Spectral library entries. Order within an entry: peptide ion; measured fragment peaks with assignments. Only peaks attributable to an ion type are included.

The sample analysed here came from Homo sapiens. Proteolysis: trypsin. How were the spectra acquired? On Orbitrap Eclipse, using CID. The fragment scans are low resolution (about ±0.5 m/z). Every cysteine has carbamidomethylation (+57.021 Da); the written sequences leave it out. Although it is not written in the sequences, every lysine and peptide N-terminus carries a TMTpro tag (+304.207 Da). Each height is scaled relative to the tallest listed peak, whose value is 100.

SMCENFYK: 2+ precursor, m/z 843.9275
```
1296.60=8.4 (y(7) 13C)
1295.62=38.1 (y(7))
1237.65=19.6 (b(7) 13C)
1236.57=75.9 (b(7))
1208.56=14.3 (a(7))
1164.59=36.4 (y(6))
1074.62=13.9 (b(6) 13C)
1073.53=81.0 (b(6))
1045.51=15.8 (a(6))
1004.52=21.5 (y(5))
927.57=9.0 (b(5) 13C)
926.42=42.7 (b(5))
876.52=14.3 (y(4) 13C)
875.44=46.3 (y(4))
835.26=63.0 (prec-H2O^2)
813.34=14.2 (b(4) 13C)
812.32=100.0 (b(4))
762.54=12.1 (y(3) 13C)
761.43=33.1 (y(3))
683.36=17.2 (b(3))
615.48=7.5 (y(2) 13C)
614.38=76.4 (y(2))
523.32=13.4 (b(2))
451.34=60.5 (y(1))
392.23=20.9 (b(1))
```
Confidence: very high

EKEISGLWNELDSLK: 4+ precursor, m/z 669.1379
```
1046.74=32.0 (b(13)-H2O^2)
898.14=21.5 (b(10)^2)
776.64=16.9 (b(8)^2)
767.64=3.0 (y(4) 13C)
766.53=8.8 (y(4))
683.49=19.2 (b(7)^2)
652.37=16.8 (y(3) 13C)
651.33=36.2 (y(3))
634.35=5.6 (y(3)-H2O 13C)
633.48=12.3 (y(3)-H2O)
565.39=5.0 (y(2) 13C)
564.45=15.0 (y(2))
452.36=14.5 (y(1) 13C)
451.34=100.0 (y(1))
```
Confidence: very high

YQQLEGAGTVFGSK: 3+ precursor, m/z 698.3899
```
966.64=8.0 (b(5))
841.52=2.7 (y(5))
821.82=22.7 (b(13)^2)
778.48=16.7 (b(12)^2)
750.10=33.0 (b(11)^2)
743.45=7.9 (y(4) 13C)
742.45=37.9 (y(4))
724.36=8.4 (b(3))
676.48=31.4 (b(10)^2)
667.21=100.0 (b(10)-H2O^2)
626.97=14.6 (b(9)^2)
617.90=13.5 (b(9)-H2O^2)
595.36=22.7 (y(3))
577.36=2.7 (y(3)-H2O)
564.37=3.3 (y(9)^2)
539.46=5.0 (y(2) 13C)
538.37=15.7 (y(2))
452.27=7.3 (y(1) 13C)
451.33=25.6 (y(1))
```
Confidence: very high

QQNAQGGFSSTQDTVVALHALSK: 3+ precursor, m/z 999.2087
```
1954.00=6.1 (b(16) 13C)
1952.97=12.2 (b(16))
1853.98=6.3 (b(15))
1654.83=7.8 (b(13) 13C)
1653.86=15.0 (b(13))
1538.79=7.9 (b(12))
1411.64=15.5 (b(11) 13C)
1410.60=16.6 (b(11))
1342.91=7.0 (y(10))
1309.69=13.7 (b(10))
1282.40=8.9 (y(22)^2)
1273.44=37.8 (b(22)^2)
1241.74=6.4 (y(9))
1229.89=82.4 (b(21)^2)
1223.72=9.4 (b(9) 13C)
1222.63=23.5 (b(9))
1220.85=7.3 (b(21)-H2O^2)
1218.34=7.1 (y(21)^2)
1173.37=100.0 (b(20)^2)
1164.33=5.8 (b(20)-H2O^2)
1161.12=6.4 (y(20)^2)
1143.77=11.9 (y(8) 13C)
1142.79=23.2 (y(8))
1137.84=72.5 (b(19)^2)
1136.65=17.2 (b(8) 13C)
1135.61=32.2 (b(8))
1125.85=9.0 (y(19)^2)
1117.55=7.5 (b(8)-H2O)
1116.78=6.7 (y(19)-H2O^2)
1061.85=18.0 (y(18)^2)
1044.66=13.0 (y(7) 13C)
1043.69=34.3 (y(7))
1033.34=6.4 (y(17)^2)
1012.68=6.3 (b(17)^2)
973.71=9.6 (y(6) 13C)
972.68=31.0 (y(6))
968.28=12.2 (b(16)-H2O^2)
931.27=28.9 (y(15)^2)
918.62=37.9 (b(15)-H2O^2)
887.74=8.0 (y(14)^2)
878.10=24.8 (b(14)^2)
875.51=16.6 (b(5) 13C)
874.51=44.6 (b(5))
869.16=24.3 (b(14)-H2O^2)
860.56=35.2 (y(5) 13C)
859.62=93.7 (y(5))
827.49=5.6 (b(13)^2)
818.67=7.1 (b(13)-H2O^2)
746.43=19.3 (b(4))
723.47=20.2 (y(4) 13C)
722.54=81.2 (y(4))
675.39=12.7 (b(3))
672.05=17.3 (y(10)^2)
652.50=16.2 (y(3) 13C)
651.44=66.3 (y(3))
572.11=7.9 (y(8)^2)
561.39=9.5 (b(2))
539.35=10.5 (y(2) 13C)
538.41=49.5 (y(2))
522.50=5.6 (y(7)^2)
451.36=19.9 (y(1))
433.31=8.7 (b(1))
430.34=14.1 (y(5)^2)
```
Confidence: very high

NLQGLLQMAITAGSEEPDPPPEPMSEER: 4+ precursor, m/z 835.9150
```
1387.86=6.2 (b(10) 13C)
1386.85=9.0 (b(10))
1169.71=12.0 (y(10) 13C)
1168.56=16.0 (y(10))
1087.24=13.6 (b(18)^2)
1072.61=4.5 (y(9) 13C)
1071.49=7.5 (y(9))
1070.18=8.1 (y(20)^2)
1034.60=8.2 (y(19)^2)
981.28=14.5 (b(16)^2)
975.45=5.7 (y(8) 13C)
974.38=13.6 (y(8))
927.61=17.1 (y(17)^2)
892.06=74.9 (y(16)^2)
863.62=11.9 (y(15)^2)
820.09=12.2 (y(14)^2)
808.63=43.1 (b(13)^2)
755.57=18.6 (y(13)^2)
748.38=8.5 (y(6))
690.94=40.6 (y(12)^2)
689.44=10.3 (a(4))
637.44=32.1 (b(9)^2)
584.92=100.0 (y(10)^2)
536.39=17.3 (y(9)^2 or b(7)^2)
```
Confidence: very high